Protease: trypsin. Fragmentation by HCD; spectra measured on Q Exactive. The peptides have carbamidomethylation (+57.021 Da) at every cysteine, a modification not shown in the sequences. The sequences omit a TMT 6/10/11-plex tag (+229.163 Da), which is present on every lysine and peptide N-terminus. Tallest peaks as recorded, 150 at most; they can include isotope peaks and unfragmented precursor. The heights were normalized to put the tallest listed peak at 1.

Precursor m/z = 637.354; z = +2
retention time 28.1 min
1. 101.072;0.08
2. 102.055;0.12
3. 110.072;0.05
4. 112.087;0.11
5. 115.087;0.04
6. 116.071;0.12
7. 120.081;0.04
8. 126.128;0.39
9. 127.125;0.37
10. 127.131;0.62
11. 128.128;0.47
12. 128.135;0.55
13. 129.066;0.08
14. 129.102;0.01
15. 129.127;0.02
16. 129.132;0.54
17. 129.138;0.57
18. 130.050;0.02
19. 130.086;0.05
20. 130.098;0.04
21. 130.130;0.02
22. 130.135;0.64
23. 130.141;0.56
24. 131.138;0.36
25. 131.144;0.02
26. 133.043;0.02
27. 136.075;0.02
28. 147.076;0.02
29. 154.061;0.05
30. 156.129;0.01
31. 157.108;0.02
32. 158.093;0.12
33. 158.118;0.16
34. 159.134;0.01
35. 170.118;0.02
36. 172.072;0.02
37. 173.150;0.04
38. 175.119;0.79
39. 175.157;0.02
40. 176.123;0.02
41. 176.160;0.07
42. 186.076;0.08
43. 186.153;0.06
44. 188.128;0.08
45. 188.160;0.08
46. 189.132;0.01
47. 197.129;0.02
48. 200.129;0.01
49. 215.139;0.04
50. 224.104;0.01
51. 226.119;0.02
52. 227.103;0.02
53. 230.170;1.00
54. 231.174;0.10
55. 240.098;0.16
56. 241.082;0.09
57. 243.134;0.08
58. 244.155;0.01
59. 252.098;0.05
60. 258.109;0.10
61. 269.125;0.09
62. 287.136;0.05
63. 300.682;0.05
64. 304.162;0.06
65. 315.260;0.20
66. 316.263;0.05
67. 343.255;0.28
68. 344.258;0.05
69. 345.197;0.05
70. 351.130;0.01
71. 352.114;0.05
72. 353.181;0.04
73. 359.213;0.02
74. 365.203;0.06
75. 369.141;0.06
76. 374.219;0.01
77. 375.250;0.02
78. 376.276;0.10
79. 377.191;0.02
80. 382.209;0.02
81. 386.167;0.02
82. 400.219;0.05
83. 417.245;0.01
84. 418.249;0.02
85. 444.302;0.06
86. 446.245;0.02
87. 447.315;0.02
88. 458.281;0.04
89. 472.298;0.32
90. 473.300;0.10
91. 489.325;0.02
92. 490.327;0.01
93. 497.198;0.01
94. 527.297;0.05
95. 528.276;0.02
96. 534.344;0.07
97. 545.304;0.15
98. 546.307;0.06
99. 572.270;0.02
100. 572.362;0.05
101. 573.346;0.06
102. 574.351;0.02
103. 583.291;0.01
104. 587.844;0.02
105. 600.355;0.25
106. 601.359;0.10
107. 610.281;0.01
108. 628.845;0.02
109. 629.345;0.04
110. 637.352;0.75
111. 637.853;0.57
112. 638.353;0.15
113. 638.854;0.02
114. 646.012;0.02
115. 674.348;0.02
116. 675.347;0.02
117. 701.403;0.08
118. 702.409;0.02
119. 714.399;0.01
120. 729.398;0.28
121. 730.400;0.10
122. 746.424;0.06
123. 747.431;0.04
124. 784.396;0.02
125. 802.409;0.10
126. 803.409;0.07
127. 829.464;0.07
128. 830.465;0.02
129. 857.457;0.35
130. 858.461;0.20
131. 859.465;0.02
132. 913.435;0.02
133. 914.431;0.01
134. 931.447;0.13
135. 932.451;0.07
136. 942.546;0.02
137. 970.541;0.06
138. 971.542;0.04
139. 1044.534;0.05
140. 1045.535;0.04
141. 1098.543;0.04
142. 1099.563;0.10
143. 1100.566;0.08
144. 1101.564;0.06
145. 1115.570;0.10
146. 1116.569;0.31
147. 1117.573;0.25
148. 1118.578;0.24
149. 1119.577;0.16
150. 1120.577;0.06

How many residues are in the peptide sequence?
Its length is 8 residues.

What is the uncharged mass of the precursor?
Mass (neutral) 1272.693 Da, computed as (m/z − 1.00728) × 2.

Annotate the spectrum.
ion	m/z
imm(Q)	101.072
imm(E)	102.055
imm(R-NH3)	112.087
reporter	126.128
reporter	127.125
reporter	127.131
reporter	128.128
reporter	128.135
reporter	129.127
reporter	129.132
reporter	129.138
reporter	130.130
reporter	130.135
reporter	130.141
reporter	131.138
reporter	131.144
y1-H2O	157.108
y1-NH3	158.093
y1	175.119
y1 M+1	176.123
LE-CO internal	215.139
intact tag	230.170
intact tag M+1	231.174
EQ-H2O internal	240.098
LE internal	243.134
EQ internal	258.109
y2-NH3	287.136
y2	304.162
a1	315.260
a1 M+1	316.263
b1	343.255
b1 M+1	344.258
QEQ internal	386.167
y3-NH3	400.219
y3	417.245
a2	444.302
b2	472.298
b2 M+1	473.300
y4-H2O	527.297
y4-NH3	528.276
y4	545.304
y4 M+1	546.307
a3	572.362
b3	600.355
b3 M+1	601.359
p-NH3++	628.845
p++	637.352
p++ M+1	637.853
p++ M+2	638.353
p++ M+3	638.854
y5	674.348
y5 M+1	675.347
a4	701.403
a4 M+1	702.409
b4	729.398
b4 M+1	730.400
y6-H2O	784.396
y6	802.409
y6 M+1	803.409
a5	829.464
a5 M+1	830.465
b5	857.457
b5 M+1	858.461
b5 M+2	859.465
y7-H2O	913.435
y7-H2O M+1	914.431
y7	931.447
y7 M+1	932.451
a6	942.546
b6	970.541
b6 M+1	971.542

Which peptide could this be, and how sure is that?
#1 LEQEQLER - 99%

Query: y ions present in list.
y1, y2, y3, y4, y5, y6 and y7.

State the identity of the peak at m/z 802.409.
mz=802.409; ion=y6; description=the last 6 residues (QEQLER), charge 1+

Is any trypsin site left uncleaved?
None were missed.

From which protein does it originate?
Protein enabled homolog (Enah, Q03173), residues 200 to 207.